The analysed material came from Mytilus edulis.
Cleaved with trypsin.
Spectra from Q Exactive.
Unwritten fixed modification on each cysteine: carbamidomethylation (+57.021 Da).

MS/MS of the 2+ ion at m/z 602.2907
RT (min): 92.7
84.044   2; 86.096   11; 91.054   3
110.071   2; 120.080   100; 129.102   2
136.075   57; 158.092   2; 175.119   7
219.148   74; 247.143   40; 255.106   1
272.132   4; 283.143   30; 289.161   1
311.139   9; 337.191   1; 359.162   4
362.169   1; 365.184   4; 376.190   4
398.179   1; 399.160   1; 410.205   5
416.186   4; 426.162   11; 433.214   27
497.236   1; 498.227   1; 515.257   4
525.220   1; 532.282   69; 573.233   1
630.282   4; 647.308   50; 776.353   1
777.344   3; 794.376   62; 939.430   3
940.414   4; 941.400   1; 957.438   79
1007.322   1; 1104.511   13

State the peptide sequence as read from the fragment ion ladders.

With m/z 602.2907 and charge 2+, the precursor has a neutral mass of 1202.567 Da.

y ions, from the C-terminus, starting at water plus a proton (19.018):
y1 175.119: +156.101 = R
y2 289.161: +114.042 = N
y3 376.190: +87.029 = S
y4 433.214: +57.024 = G
y5 532.282: +99.068 = V
y6 647.308: +115.026 = D
y7 794.376: +147.068 = F
y8 957.438: +163.062 = Y
y9 1104.511: +147.073 = F
MH+ - last y ion: 99.06 = V

The b ladder begins at 1.007 (a proton) and is read from the N-terminus:
b2 247.143: +246.136 = a gap that could be F + V
b3 410.205: +163.062 = Y

The matched peptide is VFYFDVGSNR, calculated mass 1202.572 Da.

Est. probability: 99%
Peak annotations:
- 120.08: imm(F)
- 957.44: y8
- 219.15: a2
- 532.28: y5
- 794.38: y7
- 136.08: imm(Y)
- 647.31: y6
- 247.14: b2
- 283.14: int FY-CO
- 433.21: y4
- 1104.51: y9
- 426.16: int YFD
- 311.14: int FY
- 175.12: y1
- 410.21: b3
- 940.41: y8-NH3
- 416.19: y4-NH3
- 359.16: y3-NH3
- 515.26: y5-NH3
- 376.19: y3
- 272.13: y2-NH3
- 630.28: y6-NH3
- 777.34: y7-NH3
- 939.43: y8-H2O
- 158.09: y1-NH3
- 362.17: int FDV
- 573.23: int FYFD
- 289.16: y2